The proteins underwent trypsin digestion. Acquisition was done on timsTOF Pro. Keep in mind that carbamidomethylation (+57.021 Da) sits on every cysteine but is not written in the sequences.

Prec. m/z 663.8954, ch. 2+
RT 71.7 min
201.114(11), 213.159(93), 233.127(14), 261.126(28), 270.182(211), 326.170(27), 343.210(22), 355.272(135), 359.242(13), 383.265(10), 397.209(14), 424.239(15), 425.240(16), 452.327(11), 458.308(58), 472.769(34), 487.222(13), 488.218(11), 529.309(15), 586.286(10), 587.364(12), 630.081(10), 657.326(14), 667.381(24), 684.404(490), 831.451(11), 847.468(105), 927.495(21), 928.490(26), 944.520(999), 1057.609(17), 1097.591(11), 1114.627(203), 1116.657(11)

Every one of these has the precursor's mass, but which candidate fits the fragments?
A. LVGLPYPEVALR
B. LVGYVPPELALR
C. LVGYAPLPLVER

A fits best.

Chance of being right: 0.99
Explained peaks: 944.520: y(8), 684.404: y(6), 270.182: b(3), 1114.627: y(10), 355.272: a(4), 847.468: y(7), 213.159: b(2), 458.308: y(4), 472.769: y(8)^2+, 261.126: PY internal, 326.170: PEV internal, 667.381: y(6)-NH3, 927.495: y(8)-NH3, 1057.609: y(9), 529.309: y(9)^2+, 424.239: y(7)^2+, 233.127: PY-CO internal, 397.209: PEVA internal, 657.326: PYPEVA internal, 487.222: PYPE internal, 359.242: y(3), 1097.591: y(10)-NH3, 586.286: PYPEV internal, 383.265: b(4)